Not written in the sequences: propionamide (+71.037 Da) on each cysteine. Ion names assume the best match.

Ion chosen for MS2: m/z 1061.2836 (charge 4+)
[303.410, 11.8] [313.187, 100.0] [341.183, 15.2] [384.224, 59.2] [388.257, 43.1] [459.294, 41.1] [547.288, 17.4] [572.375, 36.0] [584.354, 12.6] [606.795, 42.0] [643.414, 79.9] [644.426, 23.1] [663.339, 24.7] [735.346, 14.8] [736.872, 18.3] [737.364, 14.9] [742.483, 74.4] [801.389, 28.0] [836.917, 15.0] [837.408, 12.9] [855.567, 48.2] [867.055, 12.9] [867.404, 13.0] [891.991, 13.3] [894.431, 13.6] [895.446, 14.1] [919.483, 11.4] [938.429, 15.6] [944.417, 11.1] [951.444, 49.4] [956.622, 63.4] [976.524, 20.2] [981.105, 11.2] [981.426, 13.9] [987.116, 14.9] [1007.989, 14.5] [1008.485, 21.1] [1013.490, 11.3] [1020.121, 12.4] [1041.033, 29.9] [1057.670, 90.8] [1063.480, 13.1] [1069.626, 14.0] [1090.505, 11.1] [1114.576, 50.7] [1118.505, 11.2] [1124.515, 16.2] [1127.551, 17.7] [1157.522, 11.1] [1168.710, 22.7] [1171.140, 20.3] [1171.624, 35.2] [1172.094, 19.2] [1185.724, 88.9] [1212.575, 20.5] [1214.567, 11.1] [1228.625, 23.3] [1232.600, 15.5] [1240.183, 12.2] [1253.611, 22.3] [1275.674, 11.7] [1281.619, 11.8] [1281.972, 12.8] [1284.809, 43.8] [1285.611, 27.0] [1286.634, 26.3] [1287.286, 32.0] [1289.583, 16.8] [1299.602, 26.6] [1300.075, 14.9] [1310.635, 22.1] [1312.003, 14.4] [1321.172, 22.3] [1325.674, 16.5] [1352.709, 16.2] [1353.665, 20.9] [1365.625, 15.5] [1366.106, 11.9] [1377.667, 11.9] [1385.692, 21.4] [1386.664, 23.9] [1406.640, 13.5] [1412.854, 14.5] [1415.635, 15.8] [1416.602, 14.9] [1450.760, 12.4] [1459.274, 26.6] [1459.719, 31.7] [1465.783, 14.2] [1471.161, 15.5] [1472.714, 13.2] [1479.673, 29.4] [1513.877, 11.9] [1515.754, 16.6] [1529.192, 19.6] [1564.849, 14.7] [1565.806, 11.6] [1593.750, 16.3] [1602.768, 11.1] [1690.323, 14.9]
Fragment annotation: -
Proposed sequence: none found
Neutral mass: 4241.105 Da

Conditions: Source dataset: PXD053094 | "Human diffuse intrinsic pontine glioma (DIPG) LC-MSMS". The sample was prepared from Homo sapiens. Conditions of this sample: material: anti-Flag immunoprecipitate from whole-cell lysate; extract: Flag affinity pull-down, SDS-PAGE gel bands. Digestion: trypsin. Note that the data were acquired on Q Exactive HF with HCD fragmentation.